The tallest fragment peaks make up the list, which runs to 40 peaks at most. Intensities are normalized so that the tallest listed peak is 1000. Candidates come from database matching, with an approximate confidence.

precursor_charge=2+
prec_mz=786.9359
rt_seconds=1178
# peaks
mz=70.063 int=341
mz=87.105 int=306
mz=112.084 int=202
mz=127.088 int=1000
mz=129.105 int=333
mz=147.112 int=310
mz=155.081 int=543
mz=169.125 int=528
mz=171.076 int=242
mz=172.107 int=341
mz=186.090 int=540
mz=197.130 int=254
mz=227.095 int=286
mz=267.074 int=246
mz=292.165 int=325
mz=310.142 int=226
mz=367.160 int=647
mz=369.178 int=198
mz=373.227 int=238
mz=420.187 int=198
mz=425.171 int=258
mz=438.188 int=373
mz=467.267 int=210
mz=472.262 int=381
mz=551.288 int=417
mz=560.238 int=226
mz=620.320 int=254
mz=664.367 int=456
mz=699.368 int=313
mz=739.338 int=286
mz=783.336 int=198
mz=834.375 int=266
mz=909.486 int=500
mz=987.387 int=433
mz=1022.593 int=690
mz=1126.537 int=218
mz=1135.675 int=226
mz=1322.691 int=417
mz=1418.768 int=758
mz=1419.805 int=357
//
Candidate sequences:
1) GPPDAILGLTEAYKK - probable, 90%
Modifications: none
Explained intensity: 50%
Backbone bonds with an ion: 6 of 14
Termini: one end was not made by the enzyme
Residues the ladder does not order: G1-P2, P3-D4, G8-K14
Fragment assignments: imm. P 70.063 | a2 127.088 | y1 147.112 | b2 155.081 | int(YK) 292.165 | int(PPD) 310.142 | b4 367.160 | b5-H2O 420.187 | b5 438.188 | b6 551.288 | y5-H2O 620.320 | b7 664.367 | y8 909.486 | y9 1022.593 | y10 1135.675 | y13 1418.768

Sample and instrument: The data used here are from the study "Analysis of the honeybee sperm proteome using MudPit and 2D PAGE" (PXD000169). The sample material stems from Apis mellifera. Conditions of this sample: material: sperm; time: adult male, 2-3 weeks after emergence; method: MudPIT, strong cation exchange then C18, Agilent QTOF. Peptides were produced with trypsin as the protease.